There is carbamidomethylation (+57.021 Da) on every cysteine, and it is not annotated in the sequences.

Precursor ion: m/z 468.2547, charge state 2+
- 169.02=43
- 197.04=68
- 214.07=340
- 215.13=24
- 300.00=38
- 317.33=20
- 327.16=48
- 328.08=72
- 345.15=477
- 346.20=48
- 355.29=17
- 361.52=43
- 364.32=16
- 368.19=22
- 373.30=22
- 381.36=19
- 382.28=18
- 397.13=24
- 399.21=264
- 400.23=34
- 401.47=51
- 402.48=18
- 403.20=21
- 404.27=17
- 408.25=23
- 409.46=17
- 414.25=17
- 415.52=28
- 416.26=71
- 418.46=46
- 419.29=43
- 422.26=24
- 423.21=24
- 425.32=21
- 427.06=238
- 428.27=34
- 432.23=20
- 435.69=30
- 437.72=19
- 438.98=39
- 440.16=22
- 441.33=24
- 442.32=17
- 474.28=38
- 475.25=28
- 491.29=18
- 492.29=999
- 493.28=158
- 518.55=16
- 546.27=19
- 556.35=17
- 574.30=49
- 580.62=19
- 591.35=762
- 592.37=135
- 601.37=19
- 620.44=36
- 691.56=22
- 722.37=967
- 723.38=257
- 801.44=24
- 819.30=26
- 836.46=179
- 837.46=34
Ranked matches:
- VNMVFPTK | 99%
Matched intensity: 76%
Organism: Mesomycoplasma hyopneumoniae
Neutral mass: 934.495 Da
Labelled peaks:
197.04 b2-NH3
214.07 b2
328.08 b3-NH3
345.15 b3 or y3
416.26 a4
427.06 b4-NH3
474.28 y4-H2O
492.29 y4
493.28 y4 M+1
591.35 y5
592.37 y5 M+1
722.37 y6
723.38 y6 M+1
836.46 y7
837.46 y7 M+1

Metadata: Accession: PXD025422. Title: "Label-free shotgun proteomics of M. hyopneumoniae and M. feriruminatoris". Organisms in this study: Mesomycoplasma hyopneumoniae 232 and Mycoplasma feriruminatoris. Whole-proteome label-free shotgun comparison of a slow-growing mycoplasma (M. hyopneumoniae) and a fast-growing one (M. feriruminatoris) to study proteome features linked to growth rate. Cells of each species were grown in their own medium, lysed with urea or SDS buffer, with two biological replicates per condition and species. The sample: strain: 232; material: cells; medium: Hayflick medium without glucose with 0.5% sodium pyruvate; time: 48 h growth. The proteins underwent trypsin digestion. How were the spectra acquired? On LTQ Orbitrap Velos, using CID. MS2 resolution: low (0.5 m/z tolerance).